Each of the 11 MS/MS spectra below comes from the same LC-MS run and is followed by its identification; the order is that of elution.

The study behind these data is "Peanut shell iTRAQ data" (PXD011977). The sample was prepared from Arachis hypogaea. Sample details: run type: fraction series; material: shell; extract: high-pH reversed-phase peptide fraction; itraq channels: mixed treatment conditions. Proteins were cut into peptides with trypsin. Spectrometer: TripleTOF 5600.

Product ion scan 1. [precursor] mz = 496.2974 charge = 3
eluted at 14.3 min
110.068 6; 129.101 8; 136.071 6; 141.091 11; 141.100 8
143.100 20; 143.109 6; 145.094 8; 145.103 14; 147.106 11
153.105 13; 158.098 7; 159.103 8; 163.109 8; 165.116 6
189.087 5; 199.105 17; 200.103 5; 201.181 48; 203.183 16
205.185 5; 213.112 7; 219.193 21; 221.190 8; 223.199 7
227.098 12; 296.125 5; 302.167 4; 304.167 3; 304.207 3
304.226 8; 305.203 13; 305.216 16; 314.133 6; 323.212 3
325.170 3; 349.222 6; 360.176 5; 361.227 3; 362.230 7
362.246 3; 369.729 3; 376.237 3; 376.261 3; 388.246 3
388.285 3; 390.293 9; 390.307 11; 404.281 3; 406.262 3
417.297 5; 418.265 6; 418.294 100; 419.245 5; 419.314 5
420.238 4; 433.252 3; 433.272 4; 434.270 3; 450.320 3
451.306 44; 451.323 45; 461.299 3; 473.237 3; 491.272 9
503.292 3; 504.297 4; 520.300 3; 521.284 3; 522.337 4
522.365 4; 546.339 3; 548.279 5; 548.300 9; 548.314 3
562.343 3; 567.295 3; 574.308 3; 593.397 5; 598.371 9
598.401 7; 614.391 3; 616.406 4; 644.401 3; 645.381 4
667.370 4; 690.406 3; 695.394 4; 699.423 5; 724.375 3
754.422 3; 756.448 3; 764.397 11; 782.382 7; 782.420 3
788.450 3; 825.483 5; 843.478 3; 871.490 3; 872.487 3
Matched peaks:
y1+: 451.323
y2+: 598.371
y3+: 699.423
y4+: 756.448
y5+: 843.478
b1+: 418.294
b3+: 644.401
b5+: 788.450
y4-H2O++: 369.729
y5-H2O+: 825.483
b6-H2O+: 871.490
a1+: 390.307
a3+: 616.406
internal PES: 314.133
b6-H2O+ 13C: 872.487
Candidate peptides:
1. [iTRAQ8plex]-LPESGTFK[iTRAQ8plex] | 98%
Explained intensity: 26%
Backbone bonds with an ion: 6 of 7
Organism: Arachis hypogaea

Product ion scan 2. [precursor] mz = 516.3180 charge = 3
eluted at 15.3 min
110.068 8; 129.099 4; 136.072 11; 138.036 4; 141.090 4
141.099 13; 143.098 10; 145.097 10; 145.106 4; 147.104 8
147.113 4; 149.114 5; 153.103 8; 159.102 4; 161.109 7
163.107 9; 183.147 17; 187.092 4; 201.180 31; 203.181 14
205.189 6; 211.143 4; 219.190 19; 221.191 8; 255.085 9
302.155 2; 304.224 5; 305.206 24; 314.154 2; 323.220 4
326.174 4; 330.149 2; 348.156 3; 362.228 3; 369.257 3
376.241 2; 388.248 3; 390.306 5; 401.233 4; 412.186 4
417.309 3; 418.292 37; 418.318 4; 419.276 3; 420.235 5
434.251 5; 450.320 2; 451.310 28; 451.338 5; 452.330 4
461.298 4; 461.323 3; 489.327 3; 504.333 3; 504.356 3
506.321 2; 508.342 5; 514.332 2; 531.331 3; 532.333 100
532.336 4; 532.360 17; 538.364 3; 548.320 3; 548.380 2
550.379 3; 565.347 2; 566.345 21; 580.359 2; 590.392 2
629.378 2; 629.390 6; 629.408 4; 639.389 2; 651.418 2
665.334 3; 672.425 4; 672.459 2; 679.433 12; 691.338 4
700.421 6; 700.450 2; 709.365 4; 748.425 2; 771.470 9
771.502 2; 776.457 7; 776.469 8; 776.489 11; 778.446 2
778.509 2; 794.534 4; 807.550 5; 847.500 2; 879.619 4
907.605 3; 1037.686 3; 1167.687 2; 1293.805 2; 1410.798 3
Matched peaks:
y1+: 451.310
y2+: 566.345
y3+: 679.433
y4+: 776.489
b1+: 418.292
b2+: 532.336
b3+: 629.390
b4+: 700.421
b5+: 771.470
b2-H2O+: 514.332
a1+: 390.306
Candidate peptides:
1. [iTRAQ8plex]-INPAAPLDK[iTRAQ8plex] | 99%
Explained intensity: 20%
Backbone bonds with an ion: 8 of 8

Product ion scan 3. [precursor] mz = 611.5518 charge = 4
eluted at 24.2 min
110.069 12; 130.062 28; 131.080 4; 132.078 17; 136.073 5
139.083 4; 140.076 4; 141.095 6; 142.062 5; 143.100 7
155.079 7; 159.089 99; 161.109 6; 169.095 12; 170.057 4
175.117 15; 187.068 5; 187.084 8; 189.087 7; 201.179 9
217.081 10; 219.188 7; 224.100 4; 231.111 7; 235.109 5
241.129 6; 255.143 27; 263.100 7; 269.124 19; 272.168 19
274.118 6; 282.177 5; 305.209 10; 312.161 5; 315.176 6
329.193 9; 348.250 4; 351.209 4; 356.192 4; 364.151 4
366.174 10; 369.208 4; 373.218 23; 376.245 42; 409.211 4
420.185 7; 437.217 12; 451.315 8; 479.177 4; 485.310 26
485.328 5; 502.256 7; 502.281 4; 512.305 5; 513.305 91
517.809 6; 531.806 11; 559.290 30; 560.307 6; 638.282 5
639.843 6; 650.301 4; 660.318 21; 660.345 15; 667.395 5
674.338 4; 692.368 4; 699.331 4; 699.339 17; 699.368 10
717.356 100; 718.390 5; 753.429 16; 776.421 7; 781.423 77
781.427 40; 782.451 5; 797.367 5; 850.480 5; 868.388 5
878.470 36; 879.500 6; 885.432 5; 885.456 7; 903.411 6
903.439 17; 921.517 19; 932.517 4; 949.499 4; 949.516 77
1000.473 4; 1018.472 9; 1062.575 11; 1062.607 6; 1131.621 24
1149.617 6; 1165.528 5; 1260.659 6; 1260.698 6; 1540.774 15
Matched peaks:
y1+: 175.117
y2+: 272.168
y3+: 373.218
y4+: 502.256
y5+: 559.290
y6+: 660.318
y7+: 717.356
y8+: 903.439
y9+: 1018.472
y10+: 1165.528
b1+: 376.245
b2+: 513.305
b4+: 667.395
b5+: 781.427
b6+: 878.470
b7+: 949.516
b8+: 1062.607
b8++: 531.806
b9+: 1149.617
b10++: 639.843
b12+: 1540.774
y2-NH3+: 255.143
y3-NH3+: 356.192
y7-H2O+: 699.339
y8-H2O+: 885.432
b9-H2O+: 1131.621
b10-H2O+: 1260.659
a1+: 348.250
a2+: 485.310
a5+: 753.429
a6+: 850.480
a7+: 921.517
internal SE-CO: 189.087
internal SE: 217.081
internal FD-CO: 235.109
internal FD: 263.100
internal PGN: 269.124
internal SEF: 364.151
internal PGNPA: 437.217
internal SEFD: 479.177
immonium H: 110.069
immonium W: 159.089
Candidate peptides:
1. [iTRAQ8plex]-AHPGNPAISEFDWGTGETPR | 99%
Explained intensity: 67%
Backbone bonds with an ion: 18 of 19
Organism: Arachis hypogaea

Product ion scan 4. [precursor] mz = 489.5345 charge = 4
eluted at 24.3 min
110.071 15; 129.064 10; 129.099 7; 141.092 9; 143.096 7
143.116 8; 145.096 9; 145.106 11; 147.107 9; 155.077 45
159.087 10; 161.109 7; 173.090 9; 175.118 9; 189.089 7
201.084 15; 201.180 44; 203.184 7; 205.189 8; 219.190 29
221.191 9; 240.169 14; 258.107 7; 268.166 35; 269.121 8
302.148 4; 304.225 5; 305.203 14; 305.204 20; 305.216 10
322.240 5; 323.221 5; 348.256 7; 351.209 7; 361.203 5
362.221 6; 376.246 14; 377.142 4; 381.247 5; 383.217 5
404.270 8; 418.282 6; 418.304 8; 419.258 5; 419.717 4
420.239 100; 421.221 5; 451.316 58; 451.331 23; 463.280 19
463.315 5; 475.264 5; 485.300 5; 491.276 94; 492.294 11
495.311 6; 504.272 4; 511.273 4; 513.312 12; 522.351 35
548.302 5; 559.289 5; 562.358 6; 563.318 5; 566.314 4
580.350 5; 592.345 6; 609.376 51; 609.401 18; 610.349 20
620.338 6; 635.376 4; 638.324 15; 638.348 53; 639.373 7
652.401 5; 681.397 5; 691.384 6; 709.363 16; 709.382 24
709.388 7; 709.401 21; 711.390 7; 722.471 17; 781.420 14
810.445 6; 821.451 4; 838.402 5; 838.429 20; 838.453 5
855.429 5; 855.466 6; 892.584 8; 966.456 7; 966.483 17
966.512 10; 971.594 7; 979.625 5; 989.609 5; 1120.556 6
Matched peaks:
y1+: 451.316
y2+: 522.351
y3+: 609.376
y3++: 305.203
y4+: 722.471
y5++: 418.282
y6+: 892.584
y7++: 495.311
b1+: 420.239
b2+: 491.276
b3+: 638.348
b4+: 709.382
b5+: 838.429
b6+: 966.483
b8+: 1120.556
b3-H2O+: 620.338
b4-H2O+: 691.384
a2+: 463.280
a3+: 610.349
internal EQ: 258.107
internal PGL: 268.166
internal PGLL: 381.247
Candidate peptides:
1. [iTRAQ8plex]-DAFAEQPGLLSAK[iTRAQ8plex] | 99%
Explained intensity: 46%
Backbone bonds with an ion: 12 of 12

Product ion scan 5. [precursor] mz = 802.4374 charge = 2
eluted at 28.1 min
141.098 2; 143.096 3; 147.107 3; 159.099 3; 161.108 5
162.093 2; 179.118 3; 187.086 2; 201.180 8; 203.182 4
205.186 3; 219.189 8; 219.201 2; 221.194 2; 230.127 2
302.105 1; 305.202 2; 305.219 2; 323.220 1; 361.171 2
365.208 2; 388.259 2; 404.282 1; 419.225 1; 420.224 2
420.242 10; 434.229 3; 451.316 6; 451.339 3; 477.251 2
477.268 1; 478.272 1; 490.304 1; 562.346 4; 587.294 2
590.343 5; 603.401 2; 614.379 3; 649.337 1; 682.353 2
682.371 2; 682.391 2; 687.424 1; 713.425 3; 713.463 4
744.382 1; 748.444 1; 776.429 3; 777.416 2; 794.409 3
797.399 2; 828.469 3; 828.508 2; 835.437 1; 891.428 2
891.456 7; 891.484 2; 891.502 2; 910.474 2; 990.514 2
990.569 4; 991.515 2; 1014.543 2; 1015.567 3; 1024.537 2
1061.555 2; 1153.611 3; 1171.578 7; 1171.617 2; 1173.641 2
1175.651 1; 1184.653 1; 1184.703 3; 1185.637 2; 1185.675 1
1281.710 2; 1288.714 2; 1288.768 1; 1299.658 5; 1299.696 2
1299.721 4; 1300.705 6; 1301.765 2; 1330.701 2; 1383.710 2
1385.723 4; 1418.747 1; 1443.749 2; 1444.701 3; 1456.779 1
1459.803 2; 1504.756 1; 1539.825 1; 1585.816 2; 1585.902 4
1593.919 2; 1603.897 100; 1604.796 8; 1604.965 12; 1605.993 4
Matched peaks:
y1+: 451.316
y2+: 614.379
y3+: 713.463
y4+: 828.469
y5+: 1014.543
y7+: 1184.653
b1+: 420.242
b2+: 477.268
b3+: 590.343
b4+: 776.429
b5+: 891.456
b6+: 990.514
a3+: 562.346
p+: 1603.897
Candidate peptides:
1. [iTRAQ8plex]-DGLWDVYK[iTRAQ8plex] | 90%
Explained intensity: 40%
Backbone bonds with an ion: 7 of 7
Organism: Arachis hypogaea

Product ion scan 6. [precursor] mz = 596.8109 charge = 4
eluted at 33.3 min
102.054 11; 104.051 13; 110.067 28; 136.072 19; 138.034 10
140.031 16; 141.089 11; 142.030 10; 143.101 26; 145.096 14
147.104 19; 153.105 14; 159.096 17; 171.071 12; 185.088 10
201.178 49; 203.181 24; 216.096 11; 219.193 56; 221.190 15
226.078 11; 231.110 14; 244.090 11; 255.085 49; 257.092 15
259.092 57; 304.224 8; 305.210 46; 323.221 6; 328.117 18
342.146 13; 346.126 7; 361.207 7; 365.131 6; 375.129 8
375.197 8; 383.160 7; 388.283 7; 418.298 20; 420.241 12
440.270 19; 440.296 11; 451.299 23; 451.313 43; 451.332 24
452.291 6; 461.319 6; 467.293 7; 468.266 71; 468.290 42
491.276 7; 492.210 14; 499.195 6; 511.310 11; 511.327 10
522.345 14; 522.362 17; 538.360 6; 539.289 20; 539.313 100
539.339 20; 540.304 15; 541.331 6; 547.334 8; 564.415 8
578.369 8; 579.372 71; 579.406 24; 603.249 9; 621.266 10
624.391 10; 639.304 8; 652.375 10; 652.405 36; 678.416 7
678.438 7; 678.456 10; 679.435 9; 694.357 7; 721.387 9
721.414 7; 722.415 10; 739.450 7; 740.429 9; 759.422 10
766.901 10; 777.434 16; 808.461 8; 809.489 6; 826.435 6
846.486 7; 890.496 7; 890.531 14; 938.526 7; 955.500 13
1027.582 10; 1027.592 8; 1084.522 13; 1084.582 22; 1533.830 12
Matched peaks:
y1+: 451.313
y2+: 522.362
y3+: 579.372
y4+: 678.438
y5+: 809.489
y6+: 938.526
b2+: 539.313
b3+: 652.405
b6+: 955.500
b4-H2O+: 721.414
b5-H2O+: 808.461
a2+: 511.310
a3+: 624.391
internal SEE: 346.126
internal EFTN: 492.210
immonium E: 102.054
immonium M: 104.051
tag ion: 305.210
Candidate peptides:
1. [iTRAQ8plex]-YAISSEEFTNEMVGAK[iTRAQ8plex] | 99%
Explained intensity: 26%
Backbone bonds with an ion: 9 of 15
Organism: Arachis hypogaea

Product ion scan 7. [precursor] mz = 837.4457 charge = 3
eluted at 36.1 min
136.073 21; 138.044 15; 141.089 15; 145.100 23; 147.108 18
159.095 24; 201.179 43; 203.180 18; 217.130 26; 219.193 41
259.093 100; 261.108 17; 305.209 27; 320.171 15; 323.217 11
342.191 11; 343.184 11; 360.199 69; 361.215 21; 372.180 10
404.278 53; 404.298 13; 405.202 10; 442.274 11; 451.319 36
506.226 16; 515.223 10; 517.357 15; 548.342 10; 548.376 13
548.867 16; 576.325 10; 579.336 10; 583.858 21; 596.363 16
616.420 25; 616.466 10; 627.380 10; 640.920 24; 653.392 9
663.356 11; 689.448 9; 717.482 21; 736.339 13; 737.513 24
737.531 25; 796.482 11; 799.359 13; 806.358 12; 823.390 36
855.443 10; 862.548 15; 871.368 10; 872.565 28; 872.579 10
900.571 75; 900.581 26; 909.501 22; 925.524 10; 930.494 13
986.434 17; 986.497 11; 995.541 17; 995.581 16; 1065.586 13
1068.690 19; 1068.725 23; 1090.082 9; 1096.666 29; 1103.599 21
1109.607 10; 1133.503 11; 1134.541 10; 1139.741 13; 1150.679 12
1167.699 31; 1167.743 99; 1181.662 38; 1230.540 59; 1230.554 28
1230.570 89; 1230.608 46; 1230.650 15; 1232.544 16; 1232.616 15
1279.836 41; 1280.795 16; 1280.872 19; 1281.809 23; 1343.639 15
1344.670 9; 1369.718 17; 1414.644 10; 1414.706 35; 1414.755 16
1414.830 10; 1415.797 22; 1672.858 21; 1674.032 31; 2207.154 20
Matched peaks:
y3+: 360.199
y6+: 736.339
y8+: 986.434
y9+: 1133.503
y10+: 1230.554
y11+: 1343.639
b1+: 737.513
b2+: 900.581
b5+: 1167.743
b6++: 640.920
b7++: 689.448
y3-H2O+: 342.191
b2-NH3++: 442.274
a2+: 872.579
a5+: 1139.741
immonium Y: 136.073
Candidate peptides:
1. [iTRAQ8plex]-K[iTRAQ8plex]YPVALPFYSNFDQGR | 99%
Explained intensity: 18%
Backbone bonds with an ion: 8 of 15

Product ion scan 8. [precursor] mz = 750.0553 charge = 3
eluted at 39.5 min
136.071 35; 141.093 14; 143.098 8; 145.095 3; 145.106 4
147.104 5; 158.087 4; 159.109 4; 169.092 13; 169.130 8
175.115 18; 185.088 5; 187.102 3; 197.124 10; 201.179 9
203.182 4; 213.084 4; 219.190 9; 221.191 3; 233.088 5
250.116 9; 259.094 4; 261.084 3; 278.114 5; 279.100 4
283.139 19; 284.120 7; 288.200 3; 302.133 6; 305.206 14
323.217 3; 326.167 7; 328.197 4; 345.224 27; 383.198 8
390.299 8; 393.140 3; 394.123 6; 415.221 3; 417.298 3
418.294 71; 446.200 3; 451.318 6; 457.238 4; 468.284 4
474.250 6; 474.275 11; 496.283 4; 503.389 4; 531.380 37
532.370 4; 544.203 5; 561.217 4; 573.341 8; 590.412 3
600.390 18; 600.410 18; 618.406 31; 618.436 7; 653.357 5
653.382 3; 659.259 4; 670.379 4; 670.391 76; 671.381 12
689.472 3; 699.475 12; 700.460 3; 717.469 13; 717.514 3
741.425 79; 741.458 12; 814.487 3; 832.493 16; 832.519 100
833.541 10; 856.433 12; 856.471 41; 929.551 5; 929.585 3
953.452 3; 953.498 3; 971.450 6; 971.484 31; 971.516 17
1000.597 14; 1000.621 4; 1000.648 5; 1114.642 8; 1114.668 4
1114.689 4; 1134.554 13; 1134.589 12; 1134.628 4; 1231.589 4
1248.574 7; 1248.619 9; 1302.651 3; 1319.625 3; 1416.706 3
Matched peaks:
y2+: 288.200
y3+: 345.224
y4+: 474.275
y5+: 573.341
y6+: 670.391
y7+: 741.425
y9+: 971.484
y10+: 1134.554
y11+: 1248.574
y12+: 1319.625
b1+: 418.294
b2+: 531.380
b3+: 618.406
b4+: 717.469
b5+: 832.519
b6+: 929.551
b7+: 1000.597
b8+: 1114.642
y3-NH3+: 328.197
y4-NH3+: 457.238
y6-NH3+: 653.357
y9-H2O+: 953.452
b3-H2O+: 600.410
b4-H2O+: 699.475
b5-H2O+: 814.487
a1+: 390.299
a2+: 503.389
a3+: 590.412
internal NY-CO: 250.116
internal NY: 278.114
internal YD: 279.100
internal PAN: 283.139
internal SVD: 302.133
internal NYD: 393.140
internal YDD: 394.123
internal LSVD: 415.221
internal PANY: 446.200
Candidate peptides:
1. [iTRAQ8plex]-LLSVDPANYDDAPVEGIR | 99%
Explained intensity: 58%
Backbone bonds with an ion: 15 of 17

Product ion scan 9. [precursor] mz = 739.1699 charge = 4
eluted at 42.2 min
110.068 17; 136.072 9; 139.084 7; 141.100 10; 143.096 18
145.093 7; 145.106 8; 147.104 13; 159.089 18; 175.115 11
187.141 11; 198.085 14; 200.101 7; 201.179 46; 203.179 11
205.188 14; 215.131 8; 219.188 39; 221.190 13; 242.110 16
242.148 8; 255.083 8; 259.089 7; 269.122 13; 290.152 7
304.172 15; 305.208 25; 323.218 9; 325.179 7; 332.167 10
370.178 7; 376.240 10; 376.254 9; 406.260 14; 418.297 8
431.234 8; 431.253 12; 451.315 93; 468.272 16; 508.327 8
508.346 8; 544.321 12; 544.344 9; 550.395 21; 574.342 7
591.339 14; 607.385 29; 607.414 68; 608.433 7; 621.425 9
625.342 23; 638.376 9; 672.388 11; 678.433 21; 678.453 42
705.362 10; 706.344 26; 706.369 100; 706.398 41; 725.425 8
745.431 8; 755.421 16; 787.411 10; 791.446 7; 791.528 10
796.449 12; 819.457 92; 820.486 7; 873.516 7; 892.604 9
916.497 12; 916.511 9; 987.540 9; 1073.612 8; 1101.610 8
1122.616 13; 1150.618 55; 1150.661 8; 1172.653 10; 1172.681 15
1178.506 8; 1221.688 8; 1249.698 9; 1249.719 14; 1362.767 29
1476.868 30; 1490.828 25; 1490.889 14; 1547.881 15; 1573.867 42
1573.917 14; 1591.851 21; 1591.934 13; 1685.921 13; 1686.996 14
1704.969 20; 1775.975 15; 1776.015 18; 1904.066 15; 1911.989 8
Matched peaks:
y1+: 451.315
y2+: 550.395
y3+: 607.414
y4+: 678.453
y5+: 791.528
y10+: 1249.719
y13+: 1591.934
b1+: 406.260
b3+: 591.339
b4+: 706.369
b5+: 819.457
b6+: 916.511
b8+: 1150.618
b9+: 1249.698
b9++: 625.342
b10+: 1362.767
b11+: 1490.828
b12+: 1591.851
b12++: 796.449
b13+: 1704.969
b14+: 1776.015
b15+: 1904.066
y13-H2O+: 1573.917
y14-H2O+: 1686.996
b12-H2O+: 1573.867
b16-NH3++: 987.540
a8+: 1122.616
a9+: 1221.688
internal PPHVIQ: 672.388
Candidate peptides:
1. [iTRAQ8plex]-TGQDIPPHVIQTLAQSATLAGVK[iTRAQ8plex] | 99%
Explained intensity: 48%
Backbone bonds with an ion: 18 of 22

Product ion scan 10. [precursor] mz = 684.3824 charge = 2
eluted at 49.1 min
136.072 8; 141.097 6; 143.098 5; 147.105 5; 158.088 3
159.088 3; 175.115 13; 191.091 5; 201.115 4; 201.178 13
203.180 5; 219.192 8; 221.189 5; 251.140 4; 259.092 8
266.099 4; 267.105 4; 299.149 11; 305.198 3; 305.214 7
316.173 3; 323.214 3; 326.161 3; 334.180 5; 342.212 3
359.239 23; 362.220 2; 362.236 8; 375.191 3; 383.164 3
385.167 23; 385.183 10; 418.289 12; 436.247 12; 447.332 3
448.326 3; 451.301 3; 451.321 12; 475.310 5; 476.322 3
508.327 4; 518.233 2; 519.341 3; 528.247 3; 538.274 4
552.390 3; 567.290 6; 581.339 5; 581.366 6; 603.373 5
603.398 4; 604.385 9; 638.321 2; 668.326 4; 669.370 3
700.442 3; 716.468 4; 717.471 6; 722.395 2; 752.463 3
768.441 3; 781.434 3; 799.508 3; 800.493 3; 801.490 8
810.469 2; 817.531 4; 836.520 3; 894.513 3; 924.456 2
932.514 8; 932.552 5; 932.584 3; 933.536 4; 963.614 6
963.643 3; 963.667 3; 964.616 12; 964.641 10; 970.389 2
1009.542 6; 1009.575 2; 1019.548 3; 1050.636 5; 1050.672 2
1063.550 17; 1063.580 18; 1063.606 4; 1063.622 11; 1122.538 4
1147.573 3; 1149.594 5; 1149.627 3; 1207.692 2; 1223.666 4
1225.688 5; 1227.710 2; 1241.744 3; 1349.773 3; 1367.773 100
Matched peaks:
y3+: 359.239
y6+: 700.442
y7+: 801.490
y8+: 932.514
b1+: 436.247
b2+: 567.290
b4+: 781.434
b5+: 894.513
b6+: 1009.542
y3-NH3+: 342.212
p+: 1367.773
tag ion: 305.214
Candidate peptides:
1. [iTRAQ8plex]-MMTIIDLAR | 90%
Explained intensity: 28%
Backbone bonds with an ion: 6 of 8

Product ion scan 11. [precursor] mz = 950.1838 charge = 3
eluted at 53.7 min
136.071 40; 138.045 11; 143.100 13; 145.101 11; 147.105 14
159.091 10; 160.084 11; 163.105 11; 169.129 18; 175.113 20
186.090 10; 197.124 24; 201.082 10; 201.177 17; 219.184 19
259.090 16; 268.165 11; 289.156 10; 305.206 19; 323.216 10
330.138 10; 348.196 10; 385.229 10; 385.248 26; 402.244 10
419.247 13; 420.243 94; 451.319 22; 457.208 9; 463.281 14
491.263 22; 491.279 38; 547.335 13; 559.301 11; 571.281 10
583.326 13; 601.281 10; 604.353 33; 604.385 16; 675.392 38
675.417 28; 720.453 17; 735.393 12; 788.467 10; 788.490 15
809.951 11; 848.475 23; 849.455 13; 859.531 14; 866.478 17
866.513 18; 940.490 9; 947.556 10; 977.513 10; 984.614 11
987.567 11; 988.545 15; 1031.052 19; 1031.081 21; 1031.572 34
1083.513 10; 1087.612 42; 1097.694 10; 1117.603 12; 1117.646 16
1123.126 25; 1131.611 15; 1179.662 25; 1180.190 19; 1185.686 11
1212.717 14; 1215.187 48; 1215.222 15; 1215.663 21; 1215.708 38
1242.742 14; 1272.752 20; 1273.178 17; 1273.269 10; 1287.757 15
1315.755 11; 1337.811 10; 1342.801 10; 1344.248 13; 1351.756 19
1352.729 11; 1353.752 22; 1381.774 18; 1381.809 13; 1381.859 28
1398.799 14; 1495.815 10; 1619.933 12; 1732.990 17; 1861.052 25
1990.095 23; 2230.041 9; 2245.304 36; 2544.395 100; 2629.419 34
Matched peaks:
y3+: 289.156
y4+: 402.244
y8+: 848.475
y13+: 1398.799
y15++: 809.951
y16++: 866.513
y17+: 1861.052
y18+: 1990.095
y19++: 1031.052
y20++: 1087.612
y21++: 1123.126
y22++: 1179.662
y23++: 1215.187
b1+: 420.243
b2+: 491.279
b3+: 604.353
b4+: 675.392
b5+: 788.490
b6+: 859.531
b7+: 988.545
b8+: 1117.603
y11-NH3+: 1185.686
y13-NH3+: 1381.809
b20-NH3++: 1215.663
a2+: 463.281
Candidate peptides:
1. [iTRAQ8plex]-DALAIAEEIGYPVVVRPSYVLGGR | 99%
Explained intensity: 33%
Backbone bonds with an ion: 13 of 23
Another precursor seems to contribute: [iTRAQ8plex]-ELPGVLALDEATPVAV, charge 2, m/z 949.53; its peaks: y4+ 385.248, b7+ 984.614, b8+ 1097.694, b9+ 1212.717, y14+ 1351.756